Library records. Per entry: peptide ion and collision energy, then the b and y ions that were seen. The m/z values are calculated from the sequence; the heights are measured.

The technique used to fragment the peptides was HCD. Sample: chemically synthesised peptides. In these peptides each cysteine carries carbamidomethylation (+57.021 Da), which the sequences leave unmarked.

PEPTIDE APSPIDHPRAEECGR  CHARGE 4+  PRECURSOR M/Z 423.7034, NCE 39
Masse 169.097, Int. 20 b(2); Masse 175.119, Int. 31 y(1); Masse 232.140, Int. 7 y(2); Masse 392.171, Int. 15 y(3); Masse 434.214, Int. 4 b(12)^3; Masse 439.201, Int. 8 y(7)^2; Masse 487.727, Int. 66 y(8)^2; Masse 521.214, Int. 5 y(4)
Masse 556.257, Int. 100 y(9)^2; Masse 613.770, Int. 31 y(10)^2; Masse 650.256, Int. 4 y(5); Masse 670.312, Int. 40 y(11)^2; Masse 718.352, Int. 3 b(7); Masse 718.839, Int. 19 y(12)^2; Masse 721.293, Int. 11 y(6); Masse 762.355, Int. 5 y(13)^2

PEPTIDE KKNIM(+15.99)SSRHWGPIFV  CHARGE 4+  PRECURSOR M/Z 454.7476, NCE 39
Masse 118.086, Int. 92 y(1); Masse 129.102, Int. 100 b(2)^2; Masse 240.135, Int. 4 b(6)^3; Masse 257.197, Int. 12 b(2); Masse 265.155, Int. 41 y(2); Masse 371.240, Int. 5 b(3); Masse 403.215, Int. 4 b(7)^2; Masse 428.893, Int. 4 b(10)^3
Masse 447.900, Int. 46 b(11)^3; Masse 480.251, Int. 25 b(12)^3; Masse 481.266, Int. 8 b(8)^2; Masse 484.324, Int. 5 b(4); Masse 549.795, Int. 50 b(9)^2; Masse 549.796, Int. 50 y(9)^2; Masse 593.312, Int. 3 y(10)^2; Masse 642.835, Int. 5 b(10)^2
Masse 671.346, Int. 91 b(11)^2; Masse 719.872, Int. 9 b(12)^2; Masse 776.414, Int. 3 b(13)^2; Masse 961.525, Int. 2 b(8)

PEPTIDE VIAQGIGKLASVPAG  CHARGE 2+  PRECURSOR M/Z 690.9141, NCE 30
Masse 147.076, Int. 1 y(2); Masse 213.160, Int. 12 b(2); Masse 244.129, Int. 100 y(3); Masse 284.197, Int. 4 b(3); Masse 343.198, Int. 2 y(4); Masse 412.255, Int. 2 b(4); Masse 440.784, Int. 1 b(9)^2; Masse 469.277, Int. 5 b(5)
Masse 476.303, Int. 1 b(10)^2; Masse 501.267, Int. 1 y(6); Masse 519.819, Int. 1 b(11)^2; Masse 582.361, Int. 5 b(6); Masse 614.351, Int. 1 y(7); Masse 639.382, Int. 1 b(7); Masse 653.398, Int. 1 b(14)^2; Masse 742.446, Int. 1 y(8)
Masse 767.477, Int. 2 b(8); Masse 799.467, Int. 3 y(9); Masse 880.561, Int. 3 b(9); Masse 912.551, Int. 1 y(10); Masse 951.599, Int. 3 b(10); Masse 969.573, Int. 3 y(11); Masse 1038.631, Int. 4 b(11); Masse 1097.631, Int. 1 y(12)
Masse 1137.699, Int. 8 b(12); Masse 1168.668, Int. 3 y(13)

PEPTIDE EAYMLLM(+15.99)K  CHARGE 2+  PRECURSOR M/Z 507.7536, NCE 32
Masse 147.113, Int. 17 y(1); Masse 201.087, Int. 27 b(2); Masse 260.662, Int. 1 y(4)^2; Masse 294.148, Int. 68 y(2); Masse 326.182, Int. 4 y(5)^2; Masse 364.150, Int. 8 b(3); Masse 407.232, Int. 75 y(3); Masse 407.714, Int. 8 y(6)^2
Masse 495.191, Int. 1 b(4); Masse 520.316, Int. 100 y(4); Masse 608.275, Int. 1 b(5); Masse 651.357, Int. 63 y(5); Masse 814.420, Int. 25 y(6); Masse 885.457, Int. 3 y(7)

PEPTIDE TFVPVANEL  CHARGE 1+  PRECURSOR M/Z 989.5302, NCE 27
Masse 249.123, Int. 15 b(2); Masse 261.145, Int. 2 y(2); Masse 348.192, Int. 8 b(3); Masse 375.187, Int. 3 y(3); Masse 445.245, Int. 4 b(4); Masse 446.225, Int. 6 y(4); Masse 544.313, Int. 4 b(5); Masse 545.293, Int. 2 y(5)
Masse 615.350, Int. 8 b(6); Masse 642.346, Int. 100 y(6); Masse 729.393, Int. 2 b(7); Masse 741.414, Int. 12 y(7)

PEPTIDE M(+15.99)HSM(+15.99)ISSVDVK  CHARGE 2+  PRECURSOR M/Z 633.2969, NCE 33
Masse 147.113, Int. 54 y(1); Masse 246.181, Int. 100 y(2); Masse 285.102, Int. 43 b(2); Masse 360.146, Int. 3 b(6)^2; Masse 361.208, Int. 12 y(3); Masse 372.134, Int. 13 b(3); Masse 510.710, Int. 3 b(9)^2; Masse 519.169, Int. 6 b(4)
Masse 547.309, Int. 5 y(5); Masse 559.779, Int. 11 y(10)^2; Masse 632.253, Int. 9 b(5); Masse 634.341, Int. 14 y(6); Masse 719.285, Int. 4 b(6); Masse 747.425, Int. 5 y(7); Masse 806.317, Int. 5 b(7); Masse 894.460, Int. 6 y(8)
Masse 905.386, Int. 6 b(8); Masse 981.492, Int. 23 y(9); Masse 1020.412, Int. 26 b(9); Masse 1119.481, Int. 6 b(10)

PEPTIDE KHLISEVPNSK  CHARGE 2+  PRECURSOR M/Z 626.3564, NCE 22
Masse 147.113, Int. 5 y(1); Masse 266.161, Int. 8 b(2); Masse 379.245, Int. 6 b(3); Masse 404.240, Int. 2 b(7)^2; Masse 445.241, Int. 13 y(4); Masse 492.329, Int. 5 b(4); Masse 544.309, Int. 4 y(5); Masse 553.304, Int. 4 b(10)^2
Masse 562.309, Int. 100 y(10)^2; Masse 673.352, Int. 3 y(6); Masse 708.404, Int. 4 b(6); Masse 760.384, Int. 12 y(7); Masse 807.472, Int. 7 b(7); Masse 873.468, Int. 12 y(8); Masse 986.552, Int. 18 y(9); Masse 1123.611, Int. 6 y(10)

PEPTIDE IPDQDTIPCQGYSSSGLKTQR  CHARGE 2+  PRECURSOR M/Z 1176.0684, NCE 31
Masse 175.119, Int. 4 y(1); Masse 404.225, Int. 6 y(3); Masse 532.320, Int. 4 y(4); Masse 569.257, Int. 6 b(5); Masse 670.304, Int. 16 b(6); Masse 702.426, Int. 2 y(6); Masse 783.388, Int. 11 b(7); Masse 784.878, Int. 18 y(14)^2
Masse 789.458, Int. 3 y(7); Masse 876.490, Int. 4 y(8); Masse 963.522, Int. 8 y(9); Masse 1119.526, Int. 8 y(20)^2; Masse 1126.585, Int. 3 y(10); Masse 1183.607, Int. 11 y(11); Masse 1311.665, Int. 4 y(12); Masse 1471.696, Int. 3 y(13)
Masse 1568.749, Int. 100 y(14); Masse 1681.833, Int. 3 y(15); Masse 1782.880, Int. 5 y(16)

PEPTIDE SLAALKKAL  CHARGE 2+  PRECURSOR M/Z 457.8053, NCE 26
Masse 132.102, Int. 100 y(1); Masse 201.123, Int. 41 b(2); Masse 203.139, Int. 10 y(2); Masse 272.160, Int. 16 b(3); Masse 331.234, Int. 12 y(3); Masse 343.198, Int. 8 b(4); Masse 357.747, Int. 58 y(7)^2; Masse 414.289, Int. 12 y(8)^2
Masse 456.282, Int. 5 b(5); Masse 459.329, Int. 9 y(4); Masse 572.413, Int. 12 y(5); Masse 643.450, Int. 26 y(6); Masse 714.487, Int. 60 y(7)

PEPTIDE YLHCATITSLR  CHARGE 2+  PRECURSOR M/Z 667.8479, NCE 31
Masse 175.119, Int. 6 y(1); Masse 277.155, Int. 1 b(2); Masse 288.203, Int. 1 y(2); Masse 375.235, Int. 2 y(3); Masse 414.214, Int. 24 b(3); Masse 461.245, Int. 1 y(8)^2; Masse 476.283, Int. 6 y(4); Masse 529.774, Int. 100 y(9)^2
Masse 574.244, Int. 4 b(4); Masse 586.316, Int. 9 y(10)^2; Masse 589.367, Int. 6 y(5); Masse 645.281, Int. 3 b(5); Masse 690.414, Int. 16 y(6); Masse 746.329, Int. 1 b(6); Masse 761.452, Int. 38 y(7); Masse 859.413, Int. 1 b(7)
Masse 921.482, Int. 73 y(8); Masse 1058.541, Int. 20 y(9)

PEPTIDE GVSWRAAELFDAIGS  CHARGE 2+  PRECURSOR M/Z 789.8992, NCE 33
Masse 106.050, Int. 2 y(1); Masse 157.097, Int. 11 b(2); Masse 163.071, Int. 8 y(2); Masse 244.129, Int. 5 b(3); Masse 276.155, Int. 9 y(3); Masse 347.193, Int. 2 y(4); Masse 429.217, Int. 7 b(8)^2; Masse 430.208, Int. 3 b(4)
Masse 485.759, Int. 16 b(9)^2; Masse 559.293, Int. 6 b(10)^2; Masse 586.310, Int. 10 b(5); Masse 616.807, Int. 18 b(11)^2; Masse 652.325, Int. 5 b(12)^2; Masse 657.347, Int. 7 b(6); Masse 728.384, Int. 21 b(7); Masse 761.388, Int. 3 y(14)^2
Masse 857.426, Int. 60 b(8); Masse 970.510, Int. 57 b(9); Masse 1117.579, Int. 18 b(10); Masse 1232.606, Int. 84 b(11); Masse 1303.643, Int. 100 b(12); Masse 1416.727, Int. 5 b(13)

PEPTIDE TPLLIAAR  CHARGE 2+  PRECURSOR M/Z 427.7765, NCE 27
Masse 175.119, Int. 10 y(1); Masse 199.108, Int. 24 b(2); Masse 246.156, Int. 5 y(2); Masse 312.192, Int. 31 b(3); Masse 317.193, Int. 24 y(3); Masse 377.253, Int. 100 y(7)^2; Masse 425.276, Int. 13 b(4); Masse 430.277, Int. 76 y(4)
Masse 543.361, Int. 93 y(5); Masse 656.445, Int. 68 y(6); Masse 753.498, Int. 9 y(7)

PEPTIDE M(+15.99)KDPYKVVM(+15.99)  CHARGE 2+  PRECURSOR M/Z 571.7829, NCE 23
Masse 166.053, Int. 47 y(1); Masse 265.122, Int. 28 y(2); Masse 276.138, Int. 43 b(2); Masse 364.190, Int. 7 y(3); Masse 391.165, Int. 72 b(3); Masse 439.726, Int. 6 b(7)^2; Masse 488.217, Int. 2 b(4); Masse 489.260, Int. 39 b(8)^2
Masse 492.285, Int. 5 y(4); Masse 498.265, Int. 4 y(8)^2; Masse 651.281, Int. 4 b(5); Masse 655.348, Int. 2 y(5); Masse 752.401, Int. 100 y(6); Masse 779.376, Int. 11 b(6); Masse 867.428, Int. 61 y(7); Masse 878.444, Int. 25 b(7)
Masse 977.512, Int. 47 b(8); Masse 995.523, Int. 5 y(8)